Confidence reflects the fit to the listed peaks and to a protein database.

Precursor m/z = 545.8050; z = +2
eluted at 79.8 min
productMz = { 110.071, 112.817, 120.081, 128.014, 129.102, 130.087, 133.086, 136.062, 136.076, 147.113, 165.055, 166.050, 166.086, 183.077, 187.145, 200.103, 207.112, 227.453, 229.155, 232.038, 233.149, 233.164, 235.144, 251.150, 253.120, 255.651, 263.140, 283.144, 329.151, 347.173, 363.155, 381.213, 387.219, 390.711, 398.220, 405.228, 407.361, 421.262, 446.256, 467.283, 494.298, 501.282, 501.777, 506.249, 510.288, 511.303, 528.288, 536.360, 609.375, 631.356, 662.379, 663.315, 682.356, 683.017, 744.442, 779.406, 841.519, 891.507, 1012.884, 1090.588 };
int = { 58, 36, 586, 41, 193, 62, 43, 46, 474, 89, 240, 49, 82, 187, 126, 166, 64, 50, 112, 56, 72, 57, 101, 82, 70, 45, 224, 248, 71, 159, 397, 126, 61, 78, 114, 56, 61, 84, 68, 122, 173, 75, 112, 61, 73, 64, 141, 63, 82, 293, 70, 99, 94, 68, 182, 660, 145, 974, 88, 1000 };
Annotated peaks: y1 +K 147.113, y3 +FS 381.213, y4 +L 494.298, y5 +H 631.356, y6 +I 744.442, y7 +F 891.507, y7++ 446.256, y8++ +Q 510.288, b2 +AQ 200.103, b3 +F 347.173, y1-H2O 129.102, y1-NH3 130.087, y8-H2O++ 501.282, y8-NH3++ 501.777, b2-NH3 183.077, int. FIH 398.220, int. FIHL 511.303, imm. H 110.071, imm. F 120.081
Likeliest peptide: AQFIHLFSK (confidence 99%)
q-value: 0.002; Protein: FAD-linked sulfhydryl oxidase ALR (GFER, P55789); Location: 130-138; Precursor neutral mass: 1089.595 Da; Order taken from the database: F7-S8

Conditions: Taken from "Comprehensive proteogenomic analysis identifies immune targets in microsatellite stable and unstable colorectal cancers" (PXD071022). The origin of the sample is Homo sapiens. Sample details: material: primary tumor tissue (colon); clinical group: colorectal adenocarcinoma; extract: HLA class I peptides (W6/32 immunoprecipitation). Enzyme: none (no digestion step). The instrument was Orbitrap Ascend.